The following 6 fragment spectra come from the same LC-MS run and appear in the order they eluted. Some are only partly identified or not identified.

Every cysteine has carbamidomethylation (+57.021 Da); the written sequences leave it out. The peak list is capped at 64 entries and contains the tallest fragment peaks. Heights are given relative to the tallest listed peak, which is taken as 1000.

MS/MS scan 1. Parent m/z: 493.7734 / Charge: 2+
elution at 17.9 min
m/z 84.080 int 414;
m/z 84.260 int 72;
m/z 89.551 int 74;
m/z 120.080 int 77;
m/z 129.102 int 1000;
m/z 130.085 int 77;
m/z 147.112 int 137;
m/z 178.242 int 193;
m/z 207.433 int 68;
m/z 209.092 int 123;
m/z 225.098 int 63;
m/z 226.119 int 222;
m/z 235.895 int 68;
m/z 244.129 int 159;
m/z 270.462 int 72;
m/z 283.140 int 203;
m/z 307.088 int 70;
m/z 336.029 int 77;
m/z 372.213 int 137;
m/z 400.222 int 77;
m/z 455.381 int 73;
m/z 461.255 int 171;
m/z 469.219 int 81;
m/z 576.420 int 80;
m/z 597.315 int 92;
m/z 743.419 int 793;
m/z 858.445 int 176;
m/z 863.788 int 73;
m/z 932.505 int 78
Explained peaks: imm K-NH3 84.080, y1-H2O 129.102, y1-NH3 130.085, y1 147.112, b2-H2O 226.119, b2 244.129, internal PAN 283.140, y6++ 372.213, internal PANW 469.219, internal PANWK 597.315, y6 743.419, y7 858.445
Best candidate: KDPANWKK
Reliability: 90%
Other candidates: nothing close
Modified residues: none; Chemical formula: C45H71N13O12; Monoisotopic mass: 985.5345 Da; Error: -2.3 ppm; Observed mass: 985.532 Da; Order not shown by the fragments: P3-K7

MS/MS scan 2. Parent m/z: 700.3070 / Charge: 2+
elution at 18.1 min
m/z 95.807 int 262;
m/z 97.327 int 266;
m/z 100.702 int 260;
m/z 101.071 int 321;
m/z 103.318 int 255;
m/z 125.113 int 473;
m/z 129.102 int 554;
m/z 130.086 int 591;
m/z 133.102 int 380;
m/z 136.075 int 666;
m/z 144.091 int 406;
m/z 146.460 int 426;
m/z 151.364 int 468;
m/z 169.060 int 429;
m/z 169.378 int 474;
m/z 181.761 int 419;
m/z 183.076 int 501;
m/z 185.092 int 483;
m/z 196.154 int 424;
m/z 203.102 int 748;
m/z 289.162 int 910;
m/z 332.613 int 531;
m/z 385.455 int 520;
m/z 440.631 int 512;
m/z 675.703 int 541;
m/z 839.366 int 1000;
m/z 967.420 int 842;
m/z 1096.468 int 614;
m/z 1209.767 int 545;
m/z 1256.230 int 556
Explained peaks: imm Q 101.071, imm Y 136.075, b2-H2O 185.092, b2 203.102, y2 289.162, y7 839.366, y8 967.420, y9 1096.468
Best candidate: TTTEQSANYDNR
Reliability: 90%
Other candidates: nothing close
Modified residues: none; Chemical formula: C55H86N18O25; Monoisotopic mass: 1398.6012 Da; Error: -1.2 ppm; Observed mass: 1398.599 Da; Order not shown by the fragments: S6-D10, N11-R12

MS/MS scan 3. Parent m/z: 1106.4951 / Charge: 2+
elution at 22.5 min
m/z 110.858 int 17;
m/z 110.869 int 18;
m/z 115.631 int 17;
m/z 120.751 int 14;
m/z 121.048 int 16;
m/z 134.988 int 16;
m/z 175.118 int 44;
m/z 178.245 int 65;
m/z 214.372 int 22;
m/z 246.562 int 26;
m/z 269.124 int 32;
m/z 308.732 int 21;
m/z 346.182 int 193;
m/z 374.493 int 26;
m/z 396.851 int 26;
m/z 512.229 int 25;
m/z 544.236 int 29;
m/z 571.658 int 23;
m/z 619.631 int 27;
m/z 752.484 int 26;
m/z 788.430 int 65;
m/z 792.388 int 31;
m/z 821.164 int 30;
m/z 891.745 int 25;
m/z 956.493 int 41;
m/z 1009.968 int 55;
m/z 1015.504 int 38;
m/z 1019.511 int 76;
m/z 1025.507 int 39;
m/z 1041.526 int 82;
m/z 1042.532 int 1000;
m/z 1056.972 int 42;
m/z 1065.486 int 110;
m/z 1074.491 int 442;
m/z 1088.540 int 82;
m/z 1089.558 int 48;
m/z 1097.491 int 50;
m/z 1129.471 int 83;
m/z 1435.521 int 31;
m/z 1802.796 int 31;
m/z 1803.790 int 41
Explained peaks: y1 175.118, b2-NH3 269.124, y3 346.182, b4 544.236, b8 1019.511, p-CH4SO++ 1074.491, p-H2O++ 1097.491, y10-CH4SO 1129.471
Best candidate: EREELYAKPEM[Oxidation]TEEDGNR
Reliability: 60%
Other candidates: nothing close
Observed mass: 2210.976 Da

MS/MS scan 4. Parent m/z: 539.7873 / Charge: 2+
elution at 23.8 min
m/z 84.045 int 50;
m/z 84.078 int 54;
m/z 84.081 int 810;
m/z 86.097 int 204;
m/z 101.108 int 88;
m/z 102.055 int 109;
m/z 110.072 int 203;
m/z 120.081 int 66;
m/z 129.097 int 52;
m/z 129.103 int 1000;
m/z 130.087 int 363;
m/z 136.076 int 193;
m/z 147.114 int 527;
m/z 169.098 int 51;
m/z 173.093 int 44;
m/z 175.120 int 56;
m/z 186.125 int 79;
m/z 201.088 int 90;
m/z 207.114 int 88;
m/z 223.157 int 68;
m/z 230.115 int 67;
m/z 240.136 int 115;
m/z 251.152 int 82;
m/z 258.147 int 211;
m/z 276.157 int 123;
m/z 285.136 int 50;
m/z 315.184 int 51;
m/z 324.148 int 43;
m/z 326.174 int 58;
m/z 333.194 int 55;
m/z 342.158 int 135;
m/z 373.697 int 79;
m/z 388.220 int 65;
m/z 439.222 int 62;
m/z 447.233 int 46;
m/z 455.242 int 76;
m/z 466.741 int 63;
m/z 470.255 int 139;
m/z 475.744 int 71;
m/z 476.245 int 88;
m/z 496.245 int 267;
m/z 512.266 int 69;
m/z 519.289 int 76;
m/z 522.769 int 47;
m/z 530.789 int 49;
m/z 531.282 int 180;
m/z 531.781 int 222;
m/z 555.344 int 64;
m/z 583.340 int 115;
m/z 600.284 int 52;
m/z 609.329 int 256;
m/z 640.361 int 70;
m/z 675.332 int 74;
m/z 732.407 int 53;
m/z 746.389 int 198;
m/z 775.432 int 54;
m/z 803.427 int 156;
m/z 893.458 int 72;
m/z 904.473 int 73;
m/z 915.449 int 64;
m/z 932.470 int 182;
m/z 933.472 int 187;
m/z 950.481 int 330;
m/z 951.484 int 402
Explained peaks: imm E-H2O 84.045, imm K-NH3 84.081, imm L/I 86.097, a1 101.108, imm E 102.055, imm H 110.072, imm F 120.081, y1-H2O 129.103, y1-NH3 130.087, imm Y 136.076, y1 147.114, b2-NH3 169.098, b2 186.125, internal HL-CO 223.157, internal HL 251.152, y2-H2O 258.147, y2 276.157, internal FH 285.136, b3-H2O 315.184, b3 333.194, internal GFH 342.158, y6++ 373.697, y3 439.222, y7++ 447.233, internal GFHL 455.242, b8++ 466.741, b4 470.255, y8++ 475.744, y4 496.245, p-H2O++ 530.789, p-NH3++ 531.282, p-NH3++ isotope 531.781, a5 555.344, b5 583.340, y5 609.329, b6 640.361, y6 746.389, a7 775.432, b7 803.427, y7 893.458, a8 904.473, b8-NH3 915.449, b8 932.470, b8 isotope 933.472, y8 950.481
Best candidate: KGFHLGYEK
Reliability: 99%
Other candidates: nothing close
Modified residues: none; Chemical formula: C51H75N13O13; Monoisotopic mass: 1077.5607 Da; Error: -0.6 ppm; Observed mass: 1077.560 Da; Order not shown by the fragments: none

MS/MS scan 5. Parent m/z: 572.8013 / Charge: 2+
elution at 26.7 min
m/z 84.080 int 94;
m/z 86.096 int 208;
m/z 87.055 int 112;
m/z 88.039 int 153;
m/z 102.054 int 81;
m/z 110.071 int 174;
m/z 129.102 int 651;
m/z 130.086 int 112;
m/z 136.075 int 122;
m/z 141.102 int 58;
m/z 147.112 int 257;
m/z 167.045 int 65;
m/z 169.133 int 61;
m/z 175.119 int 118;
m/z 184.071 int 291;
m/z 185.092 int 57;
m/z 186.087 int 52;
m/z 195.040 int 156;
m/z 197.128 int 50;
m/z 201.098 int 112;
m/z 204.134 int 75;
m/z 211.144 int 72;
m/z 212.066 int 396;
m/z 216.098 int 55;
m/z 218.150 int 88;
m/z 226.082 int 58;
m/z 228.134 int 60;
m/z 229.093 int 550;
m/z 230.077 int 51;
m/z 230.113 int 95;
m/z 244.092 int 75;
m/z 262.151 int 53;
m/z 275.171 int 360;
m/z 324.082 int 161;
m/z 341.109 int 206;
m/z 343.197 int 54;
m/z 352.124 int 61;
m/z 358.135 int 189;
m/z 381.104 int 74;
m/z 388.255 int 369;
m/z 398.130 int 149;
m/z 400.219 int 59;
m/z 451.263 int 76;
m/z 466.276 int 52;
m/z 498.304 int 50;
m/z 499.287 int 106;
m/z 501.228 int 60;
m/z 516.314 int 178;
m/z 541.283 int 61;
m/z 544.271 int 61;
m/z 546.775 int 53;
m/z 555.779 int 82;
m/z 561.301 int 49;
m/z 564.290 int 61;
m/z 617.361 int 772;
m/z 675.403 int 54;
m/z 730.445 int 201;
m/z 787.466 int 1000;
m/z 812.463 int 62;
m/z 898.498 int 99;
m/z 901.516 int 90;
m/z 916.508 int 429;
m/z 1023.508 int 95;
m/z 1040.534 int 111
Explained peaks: imm K-NH3 84.080, imm L/I 86.096, a1 87.055, imm E 102.054, y1-H2O 129.102, y1-NH3 130.086, y1 147.112, a2 201.098, b2-NH3 212.066, internal NE-CO 216.098, y2 218.150, internal NE-H2O 226.082, b2 229.093, internal TQ 230.113, internal NE 244.092, y3 275.171, b3-NH3 341.109, internal LTQ 343.197, b3 358.135, y4 388.255, b4-NH3 398.130, internal GLTQ 400.219, y5-NH3 499.287, y5 516.314, p-NH3++ 564.290, y6 617.361, y7 730.445, y8 787.466, y9-H2O 898.498, y9 916.508
Best candidate: NNEGLTQLGAK
Reliability: 99%
Other candidates: nothing close
Modified residues: none; Chemical formula: C47H81N15O18; Monoisotopic mass: 1143.5884 Da; Error: -0.3 ppm; Observed mass: 1143.588 Da; Order not shown by the fragments: none

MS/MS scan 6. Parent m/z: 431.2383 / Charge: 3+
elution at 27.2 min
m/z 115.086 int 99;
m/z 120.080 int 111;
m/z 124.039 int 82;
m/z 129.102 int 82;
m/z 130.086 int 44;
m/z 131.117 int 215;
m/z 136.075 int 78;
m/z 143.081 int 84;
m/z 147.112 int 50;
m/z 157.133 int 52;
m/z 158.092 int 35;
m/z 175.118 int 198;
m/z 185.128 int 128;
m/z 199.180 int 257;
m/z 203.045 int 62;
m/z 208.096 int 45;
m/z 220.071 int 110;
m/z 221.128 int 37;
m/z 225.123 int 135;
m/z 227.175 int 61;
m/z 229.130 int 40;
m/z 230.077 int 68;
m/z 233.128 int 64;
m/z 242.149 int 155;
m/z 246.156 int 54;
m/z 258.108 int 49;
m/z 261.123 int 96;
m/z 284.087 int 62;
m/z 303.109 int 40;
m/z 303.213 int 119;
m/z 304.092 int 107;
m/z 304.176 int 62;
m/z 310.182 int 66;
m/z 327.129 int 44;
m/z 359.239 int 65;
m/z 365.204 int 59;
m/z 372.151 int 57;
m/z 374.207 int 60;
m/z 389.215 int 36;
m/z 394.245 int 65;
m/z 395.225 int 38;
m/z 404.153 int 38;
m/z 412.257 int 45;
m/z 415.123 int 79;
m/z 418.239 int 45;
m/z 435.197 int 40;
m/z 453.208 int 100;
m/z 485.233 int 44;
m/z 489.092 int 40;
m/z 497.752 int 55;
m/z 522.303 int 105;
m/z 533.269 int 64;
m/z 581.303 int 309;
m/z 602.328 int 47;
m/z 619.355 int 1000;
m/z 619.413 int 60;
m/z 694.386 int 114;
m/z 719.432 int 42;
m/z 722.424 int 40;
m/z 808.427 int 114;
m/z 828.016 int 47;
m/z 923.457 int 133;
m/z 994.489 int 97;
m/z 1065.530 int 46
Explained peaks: y1-H2O 129.102, y1-NH3 130.086, imm Y 136.075, y1 147.112, a2 199.180, b2 227.175, internal AAD 258.108, y2 303.213, internal AADN 372.151, y3 418.239, internal YDR 435.197, y8++ 497.752, y9++ 533.269, y4 581.303, y5 694.386, y6 808.427, y7 923.457, y8 994.489, y9 1065.530
Best candidate: IIAADNIYDRK
Reliability: 99%
Other candidates: nothing close
Modified residues: none; Chemical formula: C57H94N16O18; Monoisotopic mass: 1290.6932 Da; Error: -0.1 ppm; Observed mass: 1290.693 Da; Order not shown by the fragments: none

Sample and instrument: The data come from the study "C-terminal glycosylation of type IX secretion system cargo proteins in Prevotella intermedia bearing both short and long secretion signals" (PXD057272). The material is from Prevotella intermedia ATCC 25611 = DSM 20706. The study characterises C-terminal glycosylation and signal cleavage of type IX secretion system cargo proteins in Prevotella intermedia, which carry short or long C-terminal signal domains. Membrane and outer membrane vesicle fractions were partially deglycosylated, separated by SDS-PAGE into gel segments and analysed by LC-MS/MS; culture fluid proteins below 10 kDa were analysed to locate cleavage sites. Conditions of this sample: strain: ATCC 25611; medium: brain-heart infusion and tryptic soy broth with hemin, vitamin K and cysteine; time: 24 h growth. Cleavage enzyme: trypsin. Acquisition was done on Orbitrap Fusion Lumos.